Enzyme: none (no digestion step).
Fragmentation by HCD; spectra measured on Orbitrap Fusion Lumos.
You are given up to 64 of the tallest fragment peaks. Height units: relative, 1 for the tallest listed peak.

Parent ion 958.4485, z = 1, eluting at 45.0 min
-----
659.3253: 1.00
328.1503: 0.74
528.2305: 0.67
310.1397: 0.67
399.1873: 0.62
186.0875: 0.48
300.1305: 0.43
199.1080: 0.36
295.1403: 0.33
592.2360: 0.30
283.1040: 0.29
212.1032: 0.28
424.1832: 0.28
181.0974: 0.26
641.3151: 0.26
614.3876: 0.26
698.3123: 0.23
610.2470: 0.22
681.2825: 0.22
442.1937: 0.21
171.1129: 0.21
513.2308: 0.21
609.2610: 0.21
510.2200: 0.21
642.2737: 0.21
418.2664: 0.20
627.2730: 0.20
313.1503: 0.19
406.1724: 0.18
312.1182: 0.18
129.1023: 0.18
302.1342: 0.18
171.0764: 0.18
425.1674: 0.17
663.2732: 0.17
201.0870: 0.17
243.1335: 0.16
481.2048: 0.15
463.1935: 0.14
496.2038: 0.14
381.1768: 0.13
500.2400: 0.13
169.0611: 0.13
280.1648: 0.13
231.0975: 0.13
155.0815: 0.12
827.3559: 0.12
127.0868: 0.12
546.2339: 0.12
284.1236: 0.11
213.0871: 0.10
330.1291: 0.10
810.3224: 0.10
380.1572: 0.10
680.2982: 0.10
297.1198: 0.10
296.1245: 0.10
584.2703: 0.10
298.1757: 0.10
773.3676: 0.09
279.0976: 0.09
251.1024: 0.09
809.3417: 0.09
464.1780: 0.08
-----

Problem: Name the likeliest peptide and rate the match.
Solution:
1) GQNPTEAEL	very high, 99%

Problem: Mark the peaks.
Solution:
  659.3253 y6
  773.3676 y7
  186.0875 b2
  300.1305 b3
  627.2730 b6
  698.3123 b7
  827.3559 b8
  243.1335 y2-H2O
  641.3151 y6-H2O
  380.1572 b4-NH3
  481.2048 b5-NH3
  609.2610 b6-H2O
  610.2470 b6-NH3
  680.2982 b7-H2O
  681.2825 b7-NH3
  809.3417 b8-H2O
  810.3224 b8-NH3
  284.1236 internal TEA-H2O
  295.1403 internal NPT-H2O
  302.1342 internal TEA
  310.1397 internal PTE-H2O
  312.1182 internal EAE-H2O
  313.1503 internal NPT
  328.1503 internal PTE
  330.1291 internal EAE
  399.1873 internal PTEA
  442.1937 internal NPTE
  528.2305 internal PTEAE

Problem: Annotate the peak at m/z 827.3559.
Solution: At m/z 827.3559 the ion is b8, which denotes the first 8 residues (GQNPTEAE), charge 1+.

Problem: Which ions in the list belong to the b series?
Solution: b2, b3, b6, b7 and b8.

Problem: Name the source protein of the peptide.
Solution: Calmodulin-1 (CALM1, P0DP23), residues 41 to 49 (other genes whose proteins hold it: 1).

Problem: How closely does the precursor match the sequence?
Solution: The expected m/z is 958.4476, making the error +0.9 ppm.